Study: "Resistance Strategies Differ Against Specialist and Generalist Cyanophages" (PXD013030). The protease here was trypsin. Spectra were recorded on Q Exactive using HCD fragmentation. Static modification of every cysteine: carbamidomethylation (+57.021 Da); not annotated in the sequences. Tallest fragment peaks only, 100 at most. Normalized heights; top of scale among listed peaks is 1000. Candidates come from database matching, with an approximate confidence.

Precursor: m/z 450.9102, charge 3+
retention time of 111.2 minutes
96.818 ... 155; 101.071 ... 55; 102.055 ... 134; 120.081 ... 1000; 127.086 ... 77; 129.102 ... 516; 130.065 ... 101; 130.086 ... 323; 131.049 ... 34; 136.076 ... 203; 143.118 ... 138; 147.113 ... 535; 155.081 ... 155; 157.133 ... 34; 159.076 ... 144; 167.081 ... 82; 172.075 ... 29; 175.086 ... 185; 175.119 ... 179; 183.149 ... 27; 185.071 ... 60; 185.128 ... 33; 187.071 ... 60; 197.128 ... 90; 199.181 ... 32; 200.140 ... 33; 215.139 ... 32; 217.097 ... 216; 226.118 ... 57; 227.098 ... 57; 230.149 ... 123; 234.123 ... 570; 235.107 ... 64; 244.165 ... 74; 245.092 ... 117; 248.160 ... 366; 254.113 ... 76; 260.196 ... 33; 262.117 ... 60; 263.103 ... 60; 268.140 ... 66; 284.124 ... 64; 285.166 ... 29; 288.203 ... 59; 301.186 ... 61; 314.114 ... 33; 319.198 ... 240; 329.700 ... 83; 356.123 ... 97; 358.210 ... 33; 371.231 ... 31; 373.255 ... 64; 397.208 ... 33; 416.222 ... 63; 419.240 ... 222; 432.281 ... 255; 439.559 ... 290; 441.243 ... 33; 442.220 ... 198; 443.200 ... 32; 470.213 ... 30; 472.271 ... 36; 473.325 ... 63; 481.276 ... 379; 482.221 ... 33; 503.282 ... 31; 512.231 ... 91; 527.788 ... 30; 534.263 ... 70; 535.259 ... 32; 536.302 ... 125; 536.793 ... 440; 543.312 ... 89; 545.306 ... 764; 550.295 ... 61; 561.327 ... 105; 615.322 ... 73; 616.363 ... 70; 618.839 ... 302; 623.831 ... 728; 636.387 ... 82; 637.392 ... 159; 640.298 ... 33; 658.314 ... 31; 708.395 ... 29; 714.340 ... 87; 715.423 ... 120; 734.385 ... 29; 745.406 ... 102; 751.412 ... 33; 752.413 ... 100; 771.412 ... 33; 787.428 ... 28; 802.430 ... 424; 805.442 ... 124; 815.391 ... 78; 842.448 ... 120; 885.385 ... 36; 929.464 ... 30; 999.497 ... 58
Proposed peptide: NFQRPFELATK
Reliability: confident
Share of listed intensity explained: 51%
Bond coverage: 10 of 10
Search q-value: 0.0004
Neutral mass: 1349.709 Da
Order not shown by the fragments: none
Assigned peaks:
immonium Q	101.07
immonium E	102.06
immonium F	120.08
y(1)-H2O+	129.10
y(1)-NH3+	130.09
y(1)+	147.11
int LA-CO	157.13
int LA	185.13
y(2)-H2O+	230.15
a(2)+	234.12
b(2)-NH3+	245.09
y(2)+	248.16
b(2)+	262.12
int QR	285.17
y(3)-H2O+	301.19
y(3)+	319.20
y(4)+	432.28
y(8)-H2O++	472.27
y(8)++	481.28
y(9)-H2O++	536.30
y(9)-NH3++	536.79
y(5)-H2O+	543.31
y(9)++	545.31
y(5)+	561.33
y(10)++	618.84
y(6)+	708.40
y(7)-H2O+	787.43
y(7)+	805.44